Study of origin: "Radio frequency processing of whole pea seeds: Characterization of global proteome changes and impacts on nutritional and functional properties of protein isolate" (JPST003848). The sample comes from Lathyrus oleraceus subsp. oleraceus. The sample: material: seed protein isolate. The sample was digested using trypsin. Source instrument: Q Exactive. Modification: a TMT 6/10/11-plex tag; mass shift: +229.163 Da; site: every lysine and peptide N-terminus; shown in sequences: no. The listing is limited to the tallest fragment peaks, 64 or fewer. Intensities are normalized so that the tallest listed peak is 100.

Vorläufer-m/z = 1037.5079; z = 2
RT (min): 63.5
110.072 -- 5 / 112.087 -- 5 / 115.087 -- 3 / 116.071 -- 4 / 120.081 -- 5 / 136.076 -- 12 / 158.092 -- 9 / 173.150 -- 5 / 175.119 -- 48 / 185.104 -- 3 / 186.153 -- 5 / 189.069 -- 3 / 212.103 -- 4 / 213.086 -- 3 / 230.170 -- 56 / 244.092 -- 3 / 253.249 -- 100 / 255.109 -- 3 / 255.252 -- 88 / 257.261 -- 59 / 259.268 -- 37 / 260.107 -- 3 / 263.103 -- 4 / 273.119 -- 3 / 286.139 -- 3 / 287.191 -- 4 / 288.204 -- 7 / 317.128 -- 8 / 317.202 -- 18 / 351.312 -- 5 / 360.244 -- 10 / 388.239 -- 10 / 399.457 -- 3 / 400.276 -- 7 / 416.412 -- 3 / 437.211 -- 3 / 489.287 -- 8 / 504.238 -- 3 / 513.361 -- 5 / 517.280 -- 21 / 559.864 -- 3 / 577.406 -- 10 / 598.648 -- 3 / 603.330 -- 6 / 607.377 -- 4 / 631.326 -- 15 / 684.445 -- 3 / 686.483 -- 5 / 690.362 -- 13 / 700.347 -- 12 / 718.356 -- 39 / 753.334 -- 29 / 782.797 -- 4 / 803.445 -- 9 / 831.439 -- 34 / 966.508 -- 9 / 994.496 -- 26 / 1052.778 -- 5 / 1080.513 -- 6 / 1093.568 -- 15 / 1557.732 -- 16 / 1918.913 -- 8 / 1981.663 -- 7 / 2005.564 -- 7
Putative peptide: SAENSLYVVEGMQFDR
Certainty: high
Precursor mass error: -1.3 ppm; Backbone bonds with an ion: 11 of 15
Interpreted peaks: 112.087 (immonium R-17), 120.081 (immonium F), 136.076 (immonium Y), 158.092 (y1-17), 175.119 (y1), 230.170 (cleaved tag), 273.119 (y2-17), 286.139 (int(VEG)), 317.128 (int(GMQ)), 317.202 (b1), 360.244 (a2), 388.239 (b2), 437.211 (y3), 489.287 (a3), 517.280 (b3), 603.330 (a4), 631.326 (b4), 690.362 (a5), 700.347 (b5-18), 718.356 (b5), 753.334 (y6), 803.445 (a6), 831.439 (b6), 966.508 (a7), 994.496 (b7), 1080.513 (y9), 1093.568 (b8), 1557.732 (y13)